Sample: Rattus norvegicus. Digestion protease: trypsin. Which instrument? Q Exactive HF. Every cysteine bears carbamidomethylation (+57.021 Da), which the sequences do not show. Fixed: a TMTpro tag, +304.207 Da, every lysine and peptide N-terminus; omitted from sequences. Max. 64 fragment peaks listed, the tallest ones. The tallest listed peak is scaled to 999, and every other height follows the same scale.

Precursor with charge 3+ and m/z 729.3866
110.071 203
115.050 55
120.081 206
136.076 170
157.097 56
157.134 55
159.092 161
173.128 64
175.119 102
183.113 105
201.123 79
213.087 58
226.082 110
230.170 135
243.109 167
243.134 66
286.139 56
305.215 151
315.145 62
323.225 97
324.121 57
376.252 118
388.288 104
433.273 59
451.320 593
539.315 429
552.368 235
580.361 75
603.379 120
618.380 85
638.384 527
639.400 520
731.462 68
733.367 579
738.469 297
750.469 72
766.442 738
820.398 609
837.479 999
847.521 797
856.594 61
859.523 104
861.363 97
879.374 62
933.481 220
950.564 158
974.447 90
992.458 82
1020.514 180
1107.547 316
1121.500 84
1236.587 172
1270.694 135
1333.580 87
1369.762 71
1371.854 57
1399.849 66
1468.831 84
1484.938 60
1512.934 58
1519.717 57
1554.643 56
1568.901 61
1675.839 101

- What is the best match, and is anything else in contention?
  AYVQALESSLSPMSATAR [near certain, 99%]

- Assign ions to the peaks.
  y1 175.119, y7 733.367, y8 820.398, y9 933.481, y10 1020.514, y11 1107.547, y12 1236.587, b1 376.252, b2 539.315, b3 638.384, b4 766.442, b5 837.479, b6 950.564, internal SL-CO 173.128, internal SL-H2O 183.113, internal SL 201.123, internal LE 243.134, imm Y 136.076, intact tag 305.215

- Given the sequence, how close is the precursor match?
  Theory gives m/z 729.3864; the error is then +0.3 ppm.

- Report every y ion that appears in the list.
  y1, y7, y8, y9, y10, y11 and y12.

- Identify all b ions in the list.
  b1, b2, b3, b4, b5 and b6.

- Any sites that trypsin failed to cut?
  The peptide contains none.